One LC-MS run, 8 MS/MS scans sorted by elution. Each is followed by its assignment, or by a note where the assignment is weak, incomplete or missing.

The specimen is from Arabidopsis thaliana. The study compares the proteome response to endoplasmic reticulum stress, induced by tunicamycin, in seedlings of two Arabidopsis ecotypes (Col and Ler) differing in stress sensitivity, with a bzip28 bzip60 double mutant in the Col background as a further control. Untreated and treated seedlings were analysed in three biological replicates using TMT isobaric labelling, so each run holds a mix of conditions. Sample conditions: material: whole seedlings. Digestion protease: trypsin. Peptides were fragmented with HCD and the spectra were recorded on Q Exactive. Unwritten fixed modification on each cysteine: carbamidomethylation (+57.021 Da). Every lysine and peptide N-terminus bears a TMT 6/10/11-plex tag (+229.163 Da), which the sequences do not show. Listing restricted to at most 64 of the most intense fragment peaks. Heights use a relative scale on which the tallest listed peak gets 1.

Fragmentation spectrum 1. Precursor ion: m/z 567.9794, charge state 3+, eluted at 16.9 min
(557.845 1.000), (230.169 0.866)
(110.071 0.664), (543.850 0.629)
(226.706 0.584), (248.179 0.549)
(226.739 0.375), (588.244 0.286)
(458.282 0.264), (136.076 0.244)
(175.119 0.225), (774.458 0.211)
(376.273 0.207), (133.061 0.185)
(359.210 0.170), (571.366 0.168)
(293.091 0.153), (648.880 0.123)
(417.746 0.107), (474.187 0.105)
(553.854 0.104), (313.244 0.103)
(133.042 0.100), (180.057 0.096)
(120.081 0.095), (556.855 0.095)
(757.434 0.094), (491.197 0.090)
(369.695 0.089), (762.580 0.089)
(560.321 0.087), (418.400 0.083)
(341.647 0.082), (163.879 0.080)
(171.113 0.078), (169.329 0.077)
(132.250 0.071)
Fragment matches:
| m/z | ion |
|---|---|
| 133.042 | immonium C(cam) |
| 133.061 | y_1+ |
| 230.169 | whole tag |
| 293.091 | y_2+ |
| 359.210 | b_1+ |
| 458.282 | b_2+ |
| 491.197 | y_4+ |
| 557.845 | b_6++ |
| 571.366 | b_3+ |
| 588.244 | y_5+ |
| 757.434 | b_5+ |
Ranked matches:
1. EVLEGKPPTCN [99%]
Modified residues: only the fixed ones | Monoisotopic mass: 1700.9173 Da | Precursor neutral mass: 1700.916 Da | Specificity: one end was not made by the enzyme

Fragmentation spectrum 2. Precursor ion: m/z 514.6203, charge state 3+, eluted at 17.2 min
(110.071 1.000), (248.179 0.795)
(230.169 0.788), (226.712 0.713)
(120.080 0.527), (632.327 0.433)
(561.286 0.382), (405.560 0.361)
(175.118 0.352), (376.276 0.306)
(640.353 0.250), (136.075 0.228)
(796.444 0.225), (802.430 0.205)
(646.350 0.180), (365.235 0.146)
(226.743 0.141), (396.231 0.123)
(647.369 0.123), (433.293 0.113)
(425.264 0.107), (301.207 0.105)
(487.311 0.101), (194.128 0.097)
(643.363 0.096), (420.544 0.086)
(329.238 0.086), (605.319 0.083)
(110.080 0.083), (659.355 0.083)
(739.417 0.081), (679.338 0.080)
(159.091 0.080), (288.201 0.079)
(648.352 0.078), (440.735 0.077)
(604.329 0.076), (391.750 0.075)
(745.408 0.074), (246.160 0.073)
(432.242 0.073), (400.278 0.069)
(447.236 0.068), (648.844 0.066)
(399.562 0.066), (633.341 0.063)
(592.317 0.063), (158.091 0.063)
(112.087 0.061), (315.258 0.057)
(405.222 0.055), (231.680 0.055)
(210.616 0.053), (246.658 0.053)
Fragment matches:
| m/z | ion |
|---|---|
| 110.071 | immonium H |
| 112.087 | immonium R-NH3 |
| 158.091 | y_1-NH3+ |
| 175.118 | y_1+ |
| 230.169 | whole tag |
| 288.201 | y_2+ |
| 301.207 | b_1+ |
| 425.264 | y_3+ |
| 432.242 | b_2+ |
| 561.286 | b_3+ |
| 604.329 | a_4+ |
| 632.327 | b_4+ |
| 633.341 | b_4+ isotope |
| 640.353 | y_5+ |
| 739.417 | y_6+ |
| 745.408 | b_5+ |
| 796.444 | y_7+ |
| 802.430 | b_6+ |
Ranked matches:
1. AMEALGVSQHIR isolated at M+1 [99%]
Modified residues: only the fixed ones | Monoisotopic mass: 1539.8394 Da | Precursor neutral mass: 1540.839 Da (M+1 peak)

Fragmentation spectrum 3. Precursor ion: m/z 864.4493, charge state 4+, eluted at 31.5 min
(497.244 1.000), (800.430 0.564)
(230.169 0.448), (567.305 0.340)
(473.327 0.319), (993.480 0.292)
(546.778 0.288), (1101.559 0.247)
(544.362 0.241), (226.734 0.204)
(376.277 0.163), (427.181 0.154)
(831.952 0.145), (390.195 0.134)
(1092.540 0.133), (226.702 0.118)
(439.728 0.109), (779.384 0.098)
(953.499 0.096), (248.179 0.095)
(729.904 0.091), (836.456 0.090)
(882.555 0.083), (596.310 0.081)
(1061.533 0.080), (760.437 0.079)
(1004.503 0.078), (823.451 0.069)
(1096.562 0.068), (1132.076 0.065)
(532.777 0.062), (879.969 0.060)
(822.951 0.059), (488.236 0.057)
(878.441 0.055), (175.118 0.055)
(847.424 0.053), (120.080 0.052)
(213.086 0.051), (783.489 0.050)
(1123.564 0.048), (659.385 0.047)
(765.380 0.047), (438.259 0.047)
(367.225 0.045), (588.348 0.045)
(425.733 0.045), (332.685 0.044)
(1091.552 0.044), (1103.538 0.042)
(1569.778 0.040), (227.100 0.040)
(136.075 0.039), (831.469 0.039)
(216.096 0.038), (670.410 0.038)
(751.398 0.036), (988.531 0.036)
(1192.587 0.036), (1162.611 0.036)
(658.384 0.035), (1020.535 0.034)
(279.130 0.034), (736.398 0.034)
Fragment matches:
| m/z | ion |
|---|---|
| 120.080 | immonium F |
| 213.086 | int. PD |
| 216.096 | int. NT |
| 227.100 | int. EP |
| 230.169 | whole tag |
| 332.685 | b_4++ |
| 367.225 | b_1+ |
| 376.277 | y_1+ |
| 390.195 | b_5++ |
| 427.181 | int. PDVD |
| 438.259 | b_2+ |
| 439.728 | b_6++ |
| 473.327 | y_2+ |
| 488.236 | b_7-H2O++ |
| 497.244 | b_7++ |
| 544.362 | y_3+ |
| 546.778 | b_8++ |
| 567.305 | b_3+ |
| 596.310 | b_9++ |
| 658.384 | int. NWK |
| 659.385 | y_4+ |
| 729.904 | y_9++ |
| 751.398 | a_5+ |
| 760.437 | y_5+ |
| 779.384 | b_5+ |
| 822.951 | y_10++ |
| 823.451 | y_10++ isotope |
| 878.441 | b_6+ |
| 879.969 | y_11++ |
| 953.499 | y_12++ |
| 993.480 | b_7+ |
| 1004.503 | y_7+ |
| 1092.540 | b_8+ |
| 1096.562 | y_15++ |
| 1101.559 | y_8+ |
| 1123.564 | y_16-NH3++ |
| 1132.076 | y_16++ |
Ranked matches:
1. HAEPDVDVVAANTFNWKPEDTDAPK isolated at M+1 [98%]
Modified residues: only the fixed ones | Monoisotopic mass: 3452.7821 Da | Precursor neutral mass: 3453.768 Da (M+1 peak)

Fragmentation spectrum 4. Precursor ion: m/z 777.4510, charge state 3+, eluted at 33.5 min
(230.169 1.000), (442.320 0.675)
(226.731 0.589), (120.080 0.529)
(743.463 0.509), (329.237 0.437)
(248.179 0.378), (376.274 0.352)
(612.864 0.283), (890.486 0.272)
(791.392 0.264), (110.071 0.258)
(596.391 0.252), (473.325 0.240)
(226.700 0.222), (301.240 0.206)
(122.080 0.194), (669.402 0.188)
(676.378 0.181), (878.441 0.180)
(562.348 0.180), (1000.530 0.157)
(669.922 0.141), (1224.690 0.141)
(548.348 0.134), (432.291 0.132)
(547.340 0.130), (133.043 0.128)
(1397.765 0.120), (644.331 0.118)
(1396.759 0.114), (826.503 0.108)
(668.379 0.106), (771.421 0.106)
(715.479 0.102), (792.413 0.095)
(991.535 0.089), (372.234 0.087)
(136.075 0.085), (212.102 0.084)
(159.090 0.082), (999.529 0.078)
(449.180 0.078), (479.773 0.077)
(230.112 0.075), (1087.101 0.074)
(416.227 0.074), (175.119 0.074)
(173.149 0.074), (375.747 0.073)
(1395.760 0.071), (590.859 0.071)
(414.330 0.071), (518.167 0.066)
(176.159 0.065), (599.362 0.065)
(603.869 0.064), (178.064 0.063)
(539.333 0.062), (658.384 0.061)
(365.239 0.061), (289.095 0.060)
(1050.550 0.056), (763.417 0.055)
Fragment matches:
| m/z | ion |
|---|---|
| 136.075 | immonium Y |
| 230.169 | whole tag |
| 365.239 | a_1+ |
| 375.747 | b_2++ |
| 376.274 | y_1+ |
| 432.291 | b_3++ |
| 547.340 | y_3+ |
| 548.348 | y_3+ isotope |
| 562.348 | b_5++ |
| 603.869 | b_6-H2O++ |
| 612.864 | b_6++ |
| 658.384 | y_4-H2O+ |
| 669.402 | b_7++ |
| 676.378 | y_4+ |
| 791.392 | y_5+ |
| 878.441 | y_6+ |
| 991.535 | y_7+ |
Ranked matches:
1. YKLPYTLLSDEGNK isolated at M+2 [99%]
Modified residues: only the fixed ones | Monoisotopic mass: 2327.3345 Da | Precursor neutral mass: 2329.331 Da (M+2 peak)

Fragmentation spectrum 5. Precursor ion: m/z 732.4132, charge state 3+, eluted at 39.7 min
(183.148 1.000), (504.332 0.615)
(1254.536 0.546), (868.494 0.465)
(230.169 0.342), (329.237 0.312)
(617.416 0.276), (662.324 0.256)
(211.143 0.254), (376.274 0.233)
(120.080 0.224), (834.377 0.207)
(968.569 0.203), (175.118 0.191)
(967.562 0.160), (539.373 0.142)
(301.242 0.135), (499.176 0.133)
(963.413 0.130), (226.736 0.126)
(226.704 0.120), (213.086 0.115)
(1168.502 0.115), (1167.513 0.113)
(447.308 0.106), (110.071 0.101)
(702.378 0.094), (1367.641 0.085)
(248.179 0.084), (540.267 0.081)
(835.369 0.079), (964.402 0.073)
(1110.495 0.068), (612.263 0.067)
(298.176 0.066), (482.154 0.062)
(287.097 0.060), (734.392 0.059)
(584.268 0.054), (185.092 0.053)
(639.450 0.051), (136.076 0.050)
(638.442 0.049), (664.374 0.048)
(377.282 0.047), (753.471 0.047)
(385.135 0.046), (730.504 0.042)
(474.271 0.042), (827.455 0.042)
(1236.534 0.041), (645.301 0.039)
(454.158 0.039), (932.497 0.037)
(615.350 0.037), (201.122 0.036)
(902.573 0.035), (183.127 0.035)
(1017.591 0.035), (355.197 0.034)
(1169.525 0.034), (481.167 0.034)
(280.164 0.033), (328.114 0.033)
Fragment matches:
| m/z | ion |
|---|---|
| 230.169 | whole tag |
| 287.097 | int. N[Deamidated]GN |
| 301.242 | a_1+ |
| 328.114 | int. PDN[Deamidated] |
| 329.237 | b_1+ |
| 376.274 | y_1+ |
| 377.282 | y_1+ isotope |
| 385.135 | int. PDN[Deamidated]G |
| 447.308 | y_2+ |
| 499.176 | int. PDN[Deamidated]GN |
| 504.332 | y_3+ |
| 539.373 | b_3+ |
| 540.267 | int. PLVDD |
| 612.263 | int. PDN[Deamidated]GNL |
| 617.416 | y_4+ |
| 638.442 | b_4+ |
| 664.374 | y_11++ |
| 730.504 | y_5+ |
| 753.471 | b_5+ |
| 868.494 | b_6+ |
| 967.562 | b_7+ |
Ranked matches:
1. VPLVDDVPDN[Deamidated]GNLIGAK [65%]
2. VPLVDDVPDNGN[Deamidated]LIGAK [25%]
Precursor neutral mass: 2194.218 Da

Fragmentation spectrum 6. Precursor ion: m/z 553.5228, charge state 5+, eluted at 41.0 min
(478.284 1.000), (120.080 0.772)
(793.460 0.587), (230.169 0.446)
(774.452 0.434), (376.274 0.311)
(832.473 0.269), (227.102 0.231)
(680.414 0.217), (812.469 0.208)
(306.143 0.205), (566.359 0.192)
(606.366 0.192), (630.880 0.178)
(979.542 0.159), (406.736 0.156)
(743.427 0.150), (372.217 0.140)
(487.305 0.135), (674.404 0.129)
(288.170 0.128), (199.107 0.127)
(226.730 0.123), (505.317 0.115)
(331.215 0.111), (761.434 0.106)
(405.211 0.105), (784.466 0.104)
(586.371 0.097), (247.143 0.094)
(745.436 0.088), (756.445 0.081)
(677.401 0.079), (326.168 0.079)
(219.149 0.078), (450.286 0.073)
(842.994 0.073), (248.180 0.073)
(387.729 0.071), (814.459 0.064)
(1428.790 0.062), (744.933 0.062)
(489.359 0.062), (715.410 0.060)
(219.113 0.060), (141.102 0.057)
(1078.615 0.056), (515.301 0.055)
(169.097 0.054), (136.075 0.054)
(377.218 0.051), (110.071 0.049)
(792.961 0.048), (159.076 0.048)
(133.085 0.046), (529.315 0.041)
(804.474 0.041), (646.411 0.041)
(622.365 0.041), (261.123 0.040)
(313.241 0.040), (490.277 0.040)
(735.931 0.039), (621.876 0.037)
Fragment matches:
| m/z | ion |
|---|---|
| 120.080 | immonium F |
| 141.102 | int. PA-CO |
| 159.076 | int. SA |
| 169.097 | int. PA |
| 199.107 | int. PE-CO |
| 219.113 | int. AF |
| 219.149 | int. FV-CO |
| 227.102 | int. PE |
| 230.169 | whole tag |
| 247.143 | int. FV |
| 306.143 | int. SAF |
| 326.168 | int. VPE |
| 331.215 | b_1+ |
| 376.274 | y_1+ |
| 387.729 | y_5++ |
| 405.211 | int. VSAF |
| 450.286 | a_2+ |
| 478.284 | b_2+ |
| 487.305 | y_2-H2O+ |
| 505.317 | y_2+ |
| 566.359 | y_6++ |
| 586.371 | int. VEK |
| 606.366 | y_3+ |
| 621.876 | y_7-H2O++ |
| 622.365 | y_7-NH3++ |
| 630.880 | y_7++ |
| 646.411 | a_4+ |
| 674.404 | b_4+ |
| 677.401 | y_4+ |
| 680.414 | y_8++ |
| 715.410 | int. EVEK |
| 735.931 | y_9-H2O++ |
| 743.427 | b_5-H2O+ |
| 744.933 | y_9++ |
| 745.436 | y_9++ isotope |
| 756.445 | y_5-H2O+ |
| 761.434 | b_5+ |
| 774.452 | y_5+ |
| 793.460 | y_10++ |
| 804.474 | a_6+ |
| 812.469 | int. PEVEK |
| 814.459 | b_6-H2O+ |
| 832.473 | b_6+ |
| 842.994 | y_11++ |
| 979.542 | b_7+ |
| 1078.615 | b_8+ |
Ranked matches:
1. TFPVSAFVVPEVEKPATEK isolated at M+1 [99%]
Modified residues: only the fixed ones | Monoisotopic mass: 2761.5875 Da | Protein match: (thale cress) hypothetical protein (At1g56580, A0A178WAJ6) | Precursor neutral mass: 2762.578 Da (M+1 peak)

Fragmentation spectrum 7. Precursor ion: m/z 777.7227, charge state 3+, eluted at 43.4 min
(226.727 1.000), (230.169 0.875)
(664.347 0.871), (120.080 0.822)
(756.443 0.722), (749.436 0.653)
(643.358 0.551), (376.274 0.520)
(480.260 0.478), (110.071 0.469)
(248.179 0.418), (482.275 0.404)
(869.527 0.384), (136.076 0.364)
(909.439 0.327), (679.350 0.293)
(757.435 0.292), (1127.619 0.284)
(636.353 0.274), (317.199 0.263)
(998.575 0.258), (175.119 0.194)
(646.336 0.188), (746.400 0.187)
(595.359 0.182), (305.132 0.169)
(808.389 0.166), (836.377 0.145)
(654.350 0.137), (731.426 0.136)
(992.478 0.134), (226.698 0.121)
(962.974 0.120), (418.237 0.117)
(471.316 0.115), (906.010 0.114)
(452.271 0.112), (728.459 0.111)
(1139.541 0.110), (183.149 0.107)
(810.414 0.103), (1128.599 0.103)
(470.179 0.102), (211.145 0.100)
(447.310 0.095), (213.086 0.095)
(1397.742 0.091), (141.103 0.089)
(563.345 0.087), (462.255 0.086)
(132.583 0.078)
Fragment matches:
| m/z | ion |
|---|---|
| 120.080 | immonium F |
| 175.119 | y_1+ |
| 230.169 | whole tag |
| 418.237 | y_4+ |
| 643.358 | b_4+ |
| 679.350 | y_6+ |
| 756.443 | b_5+ |
| 757.435 | b_5+ isotope |
| 808.389 | y_7+ |
| 869.527 | b_6+ |
| 909.439 | y_8+ |
| 992.478 | y_9-CH4SO+ |
| 998.575 | b_7+ |
| 1127.619 | b_8+ |
| 1139.541 | y_10-CH4SO+ |
Ranked matches:
1. LNGELLEEFM[Oxidation]TENFTAAR isolated at M+1 [99%]
Modified residues: oxidation on M10 | Monoisotopic mass: 2329.1463 Da | Precursor neutral mass: 2330.146 Da (M+1 peak)

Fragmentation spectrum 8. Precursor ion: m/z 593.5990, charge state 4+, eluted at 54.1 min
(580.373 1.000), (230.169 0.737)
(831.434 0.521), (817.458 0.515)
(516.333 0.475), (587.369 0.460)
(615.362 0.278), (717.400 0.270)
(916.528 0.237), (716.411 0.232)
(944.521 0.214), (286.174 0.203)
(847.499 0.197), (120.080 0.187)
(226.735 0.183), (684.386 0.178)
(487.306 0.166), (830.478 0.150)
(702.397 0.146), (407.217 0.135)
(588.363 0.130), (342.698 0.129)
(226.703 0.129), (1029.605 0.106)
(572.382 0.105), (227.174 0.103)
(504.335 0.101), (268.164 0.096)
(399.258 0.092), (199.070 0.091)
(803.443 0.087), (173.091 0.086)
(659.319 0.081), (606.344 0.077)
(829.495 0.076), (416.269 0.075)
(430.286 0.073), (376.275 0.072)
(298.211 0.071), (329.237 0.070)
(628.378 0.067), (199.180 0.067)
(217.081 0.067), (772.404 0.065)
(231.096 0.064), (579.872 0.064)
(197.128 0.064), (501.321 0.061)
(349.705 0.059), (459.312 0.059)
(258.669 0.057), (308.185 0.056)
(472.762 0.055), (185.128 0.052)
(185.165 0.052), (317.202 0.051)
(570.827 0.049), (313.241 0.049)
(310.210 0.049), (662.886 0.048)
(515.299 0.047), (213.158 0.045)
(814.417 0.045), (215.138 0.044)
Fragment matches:
| m/z | ion |
|---|---|
| 173.091 | int. TA |
| 185.128 | int. AL |
| 185.165 | int. LV-CO |
| 197.128 | int. LT-H2O |
| 199.070 | int. SE-H2O |
| 199.180 | int. LL-CO |
| 213.158 | int. LV |
| 215.138 | int. LT |
| 217.081 | int. SE |
| 227.174 | int. LL |
| 230.169 | whole tag |
| 231.096 | int. TE |
| 258.669 | y_3++ |
| 268.164 | int. LTA-H2O |
| 286.174 | int. LTA |
| 298.211 | int. ALL |
| 329.237 | b_1+ |
| 349.705 | y_5-H2O++ |
| 376.275 | y_1+ |
| 399.258 | int. LLTA |
| 416.269 | b_2+ |
| 459.312 | y_2+ |
| 487.306 | b_3+ |
| 516.333 | y_3+ |
| 587.369 | y_4+ |
| 588.363 | y_4+ isotope |
| 615.362 | b_4+ |
| 684.386 | b_5-H2O+ |
| 702.397 | b_5+ |
| 716.411 | y_5+ |
| 803.443 | a_6+ |
| 814.417 | b_6-NH3+ |
| 817.458 | y_6+ |
| 831.434 | b_6+ |
| 916.528 | y_7+ |
| 944.521 | b_7+ |
| 1029.605 | y_8+ |
Ranked matches:
1. VSAQSELLTALLVTEAGT[Dehydrated]K [90%]
Modified residues: dehydration on T18 | Monoisotopic mass: 2370.3776 Da | Precursor neutral mass: 2370.367 Da